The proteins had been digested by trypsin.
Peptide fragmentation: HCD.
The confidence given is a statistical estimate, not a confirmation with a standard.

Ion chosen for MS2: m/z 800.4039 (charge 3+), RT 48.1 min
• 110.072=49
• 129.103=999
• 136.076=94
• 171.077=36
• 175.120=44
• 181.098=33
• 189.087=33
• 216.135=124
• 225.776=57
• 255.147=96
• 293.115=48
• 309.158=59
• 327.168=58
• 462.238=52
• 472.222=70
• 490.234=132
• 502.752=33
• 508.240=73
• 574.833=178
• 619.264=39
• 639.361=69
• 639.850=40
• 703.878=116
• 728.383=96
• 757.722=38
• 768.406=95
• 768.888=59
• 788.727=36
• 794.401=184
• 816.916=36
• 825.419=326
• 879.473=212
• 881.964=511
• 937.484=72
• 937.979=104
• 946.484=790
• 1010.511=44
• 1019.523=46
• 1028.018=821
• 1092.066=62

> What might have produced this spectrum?
  ESKYELNEEELRPYFSLPR [0.99]

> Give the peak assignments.
175.120 y1 | 879.473 y7 | 574.833 y9^2 | 639.361 y10^2 | 703.878 y11^2 | 768.406 y12^2 | 825.419 y13^2 | 881.964 y14^2 | 946.484 y15^2 | 1028.018 y16^2 | 1092.066 y17^2 | 728.383 y17^3 | 508.240 b4 | 255.147 y2-17 | 816.916 y13-17^2 | 937.484 y15-18^2 | 937.979 y15-17^2 | 327.168 b3-18 | 490.234 b4-18 | 619.264 b5-18 | 189.087 a2 | 794.401 precursor-18^3 | 216.135 internal SK | 293.115 internal YE | 136.076 imm Y